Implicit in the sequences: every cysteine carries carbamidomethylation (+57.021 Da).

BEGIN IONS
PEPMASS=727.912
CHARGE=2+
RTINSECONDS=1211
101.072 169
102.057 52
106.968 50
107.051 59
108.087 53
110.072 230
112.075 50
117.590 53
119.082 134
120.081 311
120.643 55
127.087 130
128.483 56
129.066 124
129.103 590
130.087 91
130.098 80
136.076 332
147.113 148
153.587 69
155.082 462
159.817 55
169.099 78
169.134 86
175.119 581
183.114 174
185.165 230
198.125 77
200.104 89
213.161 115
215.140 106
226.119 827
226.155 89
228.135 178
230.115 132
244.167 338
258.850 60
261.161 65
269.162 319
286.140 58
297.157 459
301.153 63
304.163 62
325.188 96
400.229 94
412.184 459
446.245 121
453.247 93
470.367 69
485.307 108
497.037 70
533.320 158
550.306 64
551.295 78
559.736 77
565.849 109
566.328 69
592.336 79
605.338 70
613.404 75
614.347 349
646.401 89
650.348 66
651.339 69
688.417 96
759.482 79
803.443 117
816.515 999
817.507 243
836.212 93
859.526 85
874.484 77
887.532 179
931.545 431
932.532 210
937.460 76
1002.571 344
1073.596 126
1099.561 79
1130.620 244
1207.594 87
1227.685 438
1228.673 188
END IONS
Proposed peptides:
1. GAVPGAAN(deam)GLIMVRK: 99%
Modifications: deamidation on N8 | Chemical formula: C63H111N19O18S | Theoretical neutral mass: 1453.8075 Da | Bonds covered: 11 of 14 | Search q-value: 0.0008 | Species: Nitrospira moscoviensis | Stretches of unproven order: G1-A2, M12-R14
Peak annotations: 101.072 = a(2), 129.066 = b(2), 129.103 = y(1)-H2O, 130.087 = y(1)-NH3, 147.113 = y(1), 200.104 = int GAA, 226.119 = int PGA, 228.135 = b(3), 286.140 = int N(deam)GL, 297.157 = int PGAA, 325.188 = b(4), 412.184 = int PGAAN(deam), 453.247 = b(6), 533.320 = y(4), 614.347 = y(12)²⁺, 646.401 = y(5), 759.482 = y(6), 816.515 = y(7), 931.545 = y(8), 1002.571 = y(9), 1073.596 = y(10), 1130.620 = y(11), 1227.685 = y(12)

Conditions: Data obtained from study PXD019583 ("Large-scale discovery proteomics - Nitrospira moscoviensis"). The sample was obtained from Nitrospira moscoviensis. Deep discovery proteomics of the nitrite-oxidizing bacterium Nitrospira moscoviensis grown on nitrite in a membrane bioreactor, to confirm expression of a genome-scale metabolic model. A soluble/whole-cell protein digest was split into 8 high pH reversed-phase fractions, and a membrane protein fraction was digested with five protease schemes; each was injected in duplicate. Experimental condition: strain: M-1; genome: NZ_CP011801.1; material: cells; medium: NOB mineral salts medium with nitrite; setting: membrane bioreactor, steady state; extract: membrane protein fraction (DDM solubilised). Enzyme: trypsin. Spectra from Q Exactive.